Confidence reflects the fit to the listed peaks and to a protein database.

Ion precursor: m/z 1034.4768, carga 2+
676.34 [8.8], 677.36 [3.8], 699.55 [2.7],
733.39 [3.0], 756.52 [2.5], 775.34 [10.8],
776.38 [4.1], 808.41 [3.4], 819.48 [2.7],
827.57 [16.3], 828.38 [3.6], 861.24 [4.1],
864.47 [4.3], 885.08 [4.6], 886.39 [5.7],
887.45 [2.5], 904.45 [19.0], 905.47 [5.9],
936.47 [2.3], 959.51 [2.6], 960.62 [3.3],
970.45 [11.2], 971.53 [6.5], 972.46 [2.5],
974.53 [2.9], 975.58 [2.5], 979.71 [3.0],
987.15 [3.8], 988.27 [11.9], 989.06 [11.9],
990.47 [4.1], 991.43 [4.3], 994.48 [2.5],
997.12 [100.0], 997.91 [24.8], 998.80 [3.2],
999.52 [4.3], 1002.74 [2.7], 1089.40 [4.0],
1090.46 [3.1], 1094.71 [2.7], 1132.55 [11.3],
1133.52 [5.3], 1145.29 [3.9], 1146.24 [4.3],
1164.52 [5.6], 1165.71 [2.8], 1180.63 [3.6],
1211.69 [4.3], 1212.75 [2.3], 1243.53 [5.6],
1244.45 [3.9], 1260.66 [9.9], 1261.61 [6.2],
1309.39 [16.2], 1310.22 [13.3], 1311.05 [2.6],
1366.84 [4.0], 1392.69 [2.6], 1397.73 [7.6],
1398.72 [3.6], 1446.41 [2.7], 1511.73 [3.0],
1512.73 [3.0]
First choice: [+57.0215]-ELDAANHQLDEVGEEVSR (0.45) or E[+57.0215]LDAANHQLDEVGEEVSR (0.15) or ELD[+57.0215]AANHQLDEVGEEVSR (0.10) or other (0.30)
The fragments leave the site open.
Observed mass: 2066.939 Da
Peak assignments, taking the likeliest candidate: 676.34: y6; 677.36: y6 M+1; 775.34: y7; 776.38: y7 M+1; 808.41: b7; 827.57: y15(2+); 886.39: y8-H2O; 904.45: y8; 905.47: y8 M+1; 936.47: b8; 1132.55: y10; 1133.52: y10 M+1; 1164.52: b10; 1165.71: b10 M+1; 1260.66: y11; 1261.61: y11 M+1; 1392.69: b12; 1397.73: y12; 1398.72: y12 M+1; 1511.73: y13; 1512.73: y13 M+1

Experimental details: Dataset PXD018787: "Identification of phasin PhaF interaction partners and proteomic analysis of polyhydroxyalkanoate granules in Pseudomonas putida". Source organism: Pseudomonas putida KT2440. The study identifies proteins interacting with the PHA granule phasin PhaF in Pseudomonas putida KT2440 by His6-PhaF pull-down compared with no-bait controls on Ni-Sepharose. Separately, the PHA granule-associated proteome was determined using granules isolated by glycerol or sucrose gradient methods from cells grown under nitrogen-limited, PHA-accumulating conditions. Recorded for this sample: strain: KT2440; material: PHA granules; medium: M63 nitrogen-limited minimal medium with 15 mM sodium octanoate; time: 24 hours; extract: sucrose gradient granule isolation. Digestion enzyme: trypsin. The mass spectrometer used was LTQ Orbitrap Velos, with CID as the fragmentation method. Fragment m/z values are accurate only to about 0.5.